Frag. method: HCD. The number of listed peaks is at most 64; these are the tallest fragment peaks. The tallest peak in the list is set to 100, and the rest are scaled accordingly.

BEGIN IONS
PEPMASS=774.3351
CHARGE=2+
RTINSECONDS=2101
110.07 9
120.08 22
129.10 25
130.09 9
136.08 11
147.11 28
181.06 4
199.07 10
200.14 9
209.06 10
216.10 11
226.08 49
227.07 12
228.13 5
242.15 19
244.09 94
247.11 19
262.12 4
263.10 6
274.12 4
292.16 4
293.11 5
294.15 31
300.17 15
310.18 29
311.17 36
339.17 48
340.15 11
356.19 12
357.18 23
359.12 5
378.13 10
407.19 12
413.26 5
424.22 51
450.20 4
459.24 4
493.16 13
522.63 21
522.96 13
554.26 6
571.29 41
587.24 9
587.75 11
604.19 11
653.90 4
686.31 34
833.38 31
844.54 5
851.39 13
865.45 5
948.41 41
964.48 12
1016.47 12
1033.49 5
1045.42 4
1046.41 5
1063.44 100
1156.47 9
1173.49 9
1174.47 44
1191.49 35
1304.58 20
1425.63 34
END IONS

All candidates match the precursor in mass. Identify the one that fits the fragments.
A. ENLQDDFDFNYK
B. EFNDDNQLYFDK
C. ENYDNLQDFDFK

Final answer: A, ENLQDDFDFNYK.

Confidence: secure, 99%
Ion assignments: 120.08 [imm(F)]; 129.10 [y1-H2O]; 130.09 [y1-NH3]; 136.08 [imm(Y)]; 147.11 [y1]; 200.14 [internal NL-CO]; 216.10 [a2]; 226.08 [b2-H2O]; 227.07 [b2-NH3]; 228.13 [internal NL]; 242.15 [internal LQ]; 244.09 [b2]; 262.12 [internal FN]; 263.10 [internal DF]; 292.16 [y2-H2O]; 310.18 [y2]; 339.17 [b3-H2O]; 340.15 [b3-NH3]; 356.19 [internal NLQ]; 357.18 [b3]; 359.12 [internal QDD]; 378.13 [internal DDF]; 407.19 [y3-NH3]; 424.22 [y3]; 493.16 [internal DDFD]; 554.26 [y4-NH3]; 571.29 [y4]; 587.24 [y9-H2O 2+]; 587.75 [y9-H2O 2+ M+1]; 686.31 [y5]; 833.38 [y6]; 948.41 [y7]; 1045.42 [y8-H2O]; 1046.41 [y8-NH3]; 1063.44 [y8]; 1173.49 [y9-H2O]; 1174.47 [y9-NH3]; 1191.49 [y9]; 1304.58 [y10]